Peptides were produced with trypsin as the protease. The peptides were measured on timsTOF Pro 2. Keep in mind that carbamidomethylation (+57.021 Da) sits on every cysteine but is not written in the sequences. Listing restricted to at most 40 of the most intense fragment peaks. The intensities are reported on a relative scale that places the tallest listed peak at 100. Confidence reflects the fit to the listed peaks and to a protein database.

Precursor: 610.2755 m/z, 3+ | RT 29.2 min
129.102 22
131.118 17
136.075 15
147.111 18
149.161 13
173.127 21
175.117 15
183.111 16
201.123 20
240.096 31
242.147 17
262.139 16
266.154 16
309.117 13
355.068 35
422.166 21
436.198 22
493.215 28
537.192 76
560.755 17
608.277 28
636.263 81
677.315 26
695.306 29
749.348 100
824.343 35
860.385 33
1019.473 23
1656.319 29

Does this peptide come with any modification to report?
No.

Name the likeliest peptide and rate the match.
GADHNLSEQQLVDCDK
Confidence: 0.99
Not ruled out: none

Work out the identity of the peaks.
m/z 749.348: y6
m/z 636.263: y5
m/z 537.192: y4
m/z 824.343: b8
m/z 860.385: y7-NH3
m/z 695.306: b7
m/z 608.277: b6
m/z 129.102: y1-H2O
m/z 173.127: internal LS-CO
m/z 422.166: y3
m/z 201.123: internal LS
m/z 147.111: y1
m/z 242.147: internal QL
m/z 183.111: internal LS-H2O
m/z 262.139: y2

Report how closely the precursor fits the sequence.
The m/z calculates to 610.2759, so the error is -0.6 ppm.